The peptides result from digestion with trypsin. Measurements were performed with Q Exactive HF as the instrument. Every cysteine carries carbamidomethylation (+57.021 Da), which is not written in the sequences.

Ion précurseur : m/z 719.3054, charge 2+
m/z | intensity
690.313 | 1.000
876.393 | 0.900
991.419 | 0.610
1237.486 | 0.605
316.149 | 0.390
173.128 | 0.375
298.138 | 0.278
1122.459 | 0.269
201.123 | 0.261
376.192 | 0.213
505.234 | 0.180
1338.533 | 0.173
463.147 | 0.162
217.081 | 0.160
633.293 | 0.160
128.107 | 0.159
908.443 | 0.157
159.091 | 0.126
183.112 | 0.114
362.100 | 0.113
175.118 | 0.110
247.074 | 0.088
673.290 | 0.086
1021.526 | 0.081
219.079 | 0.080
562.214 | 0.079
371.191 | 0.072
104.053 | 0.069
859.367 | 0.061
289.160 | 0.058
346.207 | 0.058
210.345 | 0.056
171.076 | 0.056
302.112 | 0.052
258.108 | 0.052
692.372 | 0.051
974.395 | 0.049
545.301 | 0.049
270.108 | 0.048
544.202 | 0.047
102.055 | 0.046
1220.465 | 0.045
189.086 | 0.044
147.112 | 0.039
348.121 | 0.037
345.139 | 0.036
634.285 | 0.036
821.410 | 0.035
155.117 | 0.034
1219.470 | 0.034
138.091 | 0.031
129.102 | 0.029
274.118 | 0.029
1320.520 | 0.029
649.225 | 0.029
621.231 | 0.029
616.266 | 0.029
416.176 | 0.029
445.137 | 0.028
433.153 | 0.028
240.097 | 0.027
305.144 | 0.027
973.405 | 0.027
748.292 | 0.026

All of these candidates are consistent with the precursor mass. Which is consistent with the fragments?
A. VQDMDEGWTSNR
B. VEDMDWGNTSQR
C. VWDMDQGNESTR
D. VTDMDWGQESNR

D

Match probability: 99%
Annotated peaks:
mz,ion
175.12,y1
289.16,y2
376.19,y3
505.23,y4
633.29,y5
690.31,y6
876.39,y7
991.42,y8
1122.46,y9
1237.49,y10
1338.53,y11
201.12,b2
316.15,b3
562.21,b5
748.29,b6
616.27,y5-NH3
673.29,y6-NH3
859.37,y7-NH3
973.41,y8-H2O
974.40,y8-NH3
1219.47,y10-H2O
1220.47,y10-NH3
1320.52,y11-H2O
183.11,b2-H2O
298.14,b3-H2O
544.20,b5-H2O
173.13,a2
189.09,TD-CO internal
217.08,TD internal
219.08,DM-CO internal
240.10,QE-H2O internal
247.07,DM internal
258.11,QE internal
274.12,DW-CO internal
302.11,DW internal
345.14,QES internal
348.12,TDM internal
362.10,DMD internal
433.15,MDW internal
463.15,TDMD internal
102.06,E immonium
104.05,M immonium
159.09,W immonium